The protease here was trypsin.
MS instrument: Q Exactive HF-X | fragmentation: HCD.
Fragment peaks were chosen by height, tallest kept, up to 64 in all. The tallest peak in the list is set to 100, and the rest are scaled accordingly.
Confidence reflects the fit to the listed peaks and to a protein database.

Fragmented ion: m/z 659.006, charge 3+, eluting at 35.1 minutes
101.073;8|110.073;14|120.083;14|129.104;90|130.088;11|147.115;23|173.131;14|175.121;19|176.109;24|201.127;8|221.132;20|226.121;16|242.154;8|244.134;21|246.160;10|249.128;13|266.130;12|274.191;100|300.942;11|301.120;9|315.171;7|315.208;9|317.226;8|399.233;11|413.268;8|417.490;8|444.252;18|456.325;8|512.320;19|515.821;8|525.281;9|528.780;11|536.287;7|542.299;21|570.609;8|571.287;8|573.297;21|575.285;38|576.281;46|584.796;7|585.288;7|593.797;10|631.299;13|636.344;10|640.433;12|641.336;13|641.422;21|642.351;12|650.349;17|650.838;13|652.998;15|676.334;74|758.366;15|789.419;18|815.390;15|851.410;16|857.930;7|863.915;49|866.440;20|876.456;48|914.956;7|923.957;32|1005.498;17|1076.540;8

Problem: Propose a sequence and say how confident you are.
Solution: KN(deam)GQLKDNAESLTGEDVR, probability 99%

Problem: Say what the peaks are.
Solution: y1+ = 175.121 | y2+ = 274.191 | y5+ = 575.285 | y6+ = 676.334 | y7+ = 789.419 | y8+ = 876.456 | y9+ = 1005.498 | y10+ = 1076.540 | y16++ = 866.440 | y17++ = 923.957 | b2+ = 244.134 | b5+ = 542.299 | b11++ = 593.797 | b16++ = 851.410 | y16-NH3++ = 857.930 | y17-H2O++ = 914.956 | b2-H2O+ = 226.121 | b11-H2O++ = 584.796 | b11-NH3++ = 585.288 | b12-H2O++ = 641.336 | parent-H2O+++ = 652.998 | internal N(deam)GQ = 301.120 | imm. Q = 101.073

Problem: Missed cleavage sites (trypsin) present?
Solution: It contains 2, located after K1 and K6.

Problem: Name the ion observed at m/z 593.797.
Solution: That peak, m/z 593.797, is b11++: the first 11 residues (KNGQLKDNAES), charge 2+.

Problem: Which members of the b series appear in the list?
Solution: b2, b5, b11 and b16.

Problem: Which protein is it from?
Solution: DNA gyrase subunit B (gyrB, A0AB35FYF1, Leuconostoc gelidum), residues 332 to 349; the same sequence is also encoded elsewhere (other genes: 1).